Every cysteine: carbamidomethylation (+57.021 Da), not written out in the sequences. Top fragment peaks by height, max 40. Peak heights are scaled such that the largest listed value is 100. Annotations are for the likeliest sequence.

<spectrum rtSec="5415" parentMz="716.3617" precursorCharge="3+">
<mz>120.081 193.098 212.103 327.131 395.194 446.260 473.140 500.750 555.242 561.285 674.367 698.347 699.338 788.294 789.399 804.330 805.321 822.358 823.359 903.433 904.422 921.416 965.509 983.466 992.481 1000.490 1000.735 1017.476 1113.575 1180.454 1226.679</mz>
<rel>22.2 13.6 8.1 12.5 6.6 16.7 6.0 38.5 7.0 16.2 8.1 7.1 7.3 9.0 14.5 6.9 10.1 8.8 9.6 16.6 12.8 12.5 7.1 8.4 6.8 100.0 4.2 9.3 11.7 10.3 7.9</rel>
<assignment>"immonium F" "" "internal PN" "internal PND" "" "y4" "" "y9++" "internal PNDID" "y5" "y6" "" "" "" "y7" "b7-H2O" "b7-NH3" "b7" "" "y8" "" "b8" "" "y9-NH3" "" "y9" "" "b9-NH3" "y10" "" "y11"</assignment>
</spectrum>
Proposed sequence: NNDLSMFVLLPNDIDGLEK
Certainty: high
Modifications: none
Calculated monoisotopic mass: 2146.0616 Da
Bond coverage: 9 of 18
Protein match: Serpin B13 (SERPINB13, Q9UIV8)
Protein positions: 239-257
Residues whose order the peaks leave open: N1-F7, G16-K19

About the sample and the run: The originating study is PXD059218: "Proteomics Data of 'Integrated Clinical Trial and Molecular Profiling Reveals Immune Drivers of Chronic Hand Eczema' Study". The sample material stems from Homo sapiens. Sample details: material: skin. Proteins were digested with trypsin. Instrument: Orbitrap Exploris 480 (fragmentation by HCD).